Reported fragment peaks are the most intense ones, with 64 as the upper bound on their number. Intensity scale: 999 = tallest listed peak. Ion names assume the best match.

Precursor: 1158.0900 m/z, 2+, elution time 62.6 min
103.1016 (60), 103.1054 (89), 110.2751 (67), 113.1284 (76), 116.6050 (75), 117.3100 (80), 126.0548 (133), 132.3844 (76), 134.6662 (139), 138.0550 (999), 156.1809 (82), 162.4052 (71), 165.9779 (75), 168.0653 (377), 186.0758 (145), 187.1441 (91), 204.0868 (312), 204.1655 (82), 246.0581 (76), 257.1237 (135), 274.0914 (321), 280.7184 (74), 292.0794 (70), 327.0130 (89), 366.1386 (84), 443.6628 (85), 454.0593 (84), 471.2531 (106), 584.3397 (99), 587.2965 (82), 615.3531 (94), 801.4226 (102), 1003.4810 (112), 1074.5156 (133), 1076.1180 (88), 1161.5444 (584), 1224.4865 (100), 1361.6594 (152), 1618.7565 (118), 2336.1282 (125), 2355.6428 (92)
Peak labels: 187.1441 a2, 471.2531 b4, 584.3397 b5, 615.3531 y5, 801.4226 y7, 1003.4810 y9, 1074.5156 y10, 1161.5444 y11, 1361.6594 y13, 1618.7565 y15
Peptide matches: {"TIQQLLEQTVSASDADQQALR": 0.90}
Modifications: none
Formula: C96H163N29O37
Backbone bonds with an ion: 9 of 20
Protein match: Inter-alpha-trypsin inhibitor heavy chain H4 (ITIH4, Q14624)
Precursor neutral mass: 2314.165 Da
Residues whose order the peaks leave open: T1-Q4, E7-Q8, T9-V10, S13-D14, A15-D16, Q17-R21

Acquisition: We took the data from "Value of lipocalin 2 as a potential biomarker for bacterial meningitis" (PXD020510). Taxon: Homo sapiens. The sample: material: cerebrospinal fluid. The digest was prepared with trypsin. Instrument = Q Exactive HF.